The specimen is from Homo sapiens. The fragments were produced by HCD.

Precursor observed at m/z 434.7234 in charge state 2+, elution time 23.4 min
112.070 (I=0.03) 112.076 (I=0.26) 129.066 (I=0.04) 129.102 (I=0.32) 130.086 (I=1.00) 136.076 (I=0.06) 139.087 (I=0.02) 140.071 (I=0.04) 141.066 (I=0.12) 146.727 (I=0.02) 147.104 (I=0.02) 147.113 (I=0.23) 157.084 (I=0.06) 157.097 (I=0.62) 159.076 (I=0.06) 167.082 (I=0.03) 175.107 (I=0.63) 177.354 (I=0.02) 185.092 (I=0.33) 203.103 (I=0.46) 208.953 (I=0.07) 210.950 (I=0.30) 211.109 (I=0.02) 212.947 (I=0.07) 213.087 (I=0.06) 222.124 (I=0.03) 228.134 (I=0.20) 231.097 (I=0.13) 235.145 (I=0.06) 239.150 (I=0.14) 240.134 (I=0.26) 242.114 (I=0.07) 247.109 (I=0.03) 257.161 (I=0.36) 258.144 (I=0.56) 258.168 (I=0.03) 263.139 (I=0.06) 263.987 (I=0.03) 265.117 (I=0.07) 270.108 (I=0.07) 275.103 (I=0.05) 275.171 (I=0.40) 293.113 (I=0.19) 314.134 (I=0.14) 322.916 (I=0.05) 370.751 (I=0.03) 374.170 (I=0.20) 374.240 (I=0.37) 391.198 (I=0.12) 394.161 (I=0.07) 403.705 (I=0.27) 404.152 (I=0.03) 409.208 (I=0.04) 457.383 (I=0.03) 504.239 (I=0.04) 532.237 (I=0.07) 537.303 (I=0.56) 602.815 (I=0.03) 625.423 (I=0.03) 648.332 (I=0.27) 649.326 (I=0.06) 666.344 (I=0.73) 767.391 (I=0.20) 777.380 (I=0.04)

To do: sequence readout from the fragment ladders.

A neutral mass of 867.432 Da follows from the precursor at m/z 434.7234 with charge 2+.

y ions in order from the C-terminus, measured from water plus a proton (19.018):
y1 147.113: +128.095 = K
y2 275.171: +128.058 = Q
y3 374.240: +99.069 = V
y4 537.303: +163.063 = Y
y5 666.344: +129.041 = E
y6 767.391: +101.047 = T
MH+ exceeds the last y ion by 101.05, corresponding to T

For the matched peptide, TTEYVQK, the calculated mass is 867.434 Da.

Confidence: firm
Fragment annotation: y1-NH3 = 130.09, y5 = 666.34, a2 = 175.11, y4 = 537.30, y2-NH3 = 258.14, b2 = 203.10, y2 = 275.17, y3 = 374.24, y2-H2O = 257.16, b2-H2O = 185.09, y1-H2O = 129.10, y5-H2O = 648.33, y1 = 147.11, y6 = 767.39, VQ internal = 228.13, EY internal = 293.11, b3-H2O = 314.13, TE internal = 231.10, YVQ internal = 391.20, EY-CO internal = 265.12, TEY internal = 394.16, Y immonium = 136.08, TE-H2O internal = 213.09, YV internal = 263.14, YV-CO internal = 235.15, EY-H2O internal = 275.10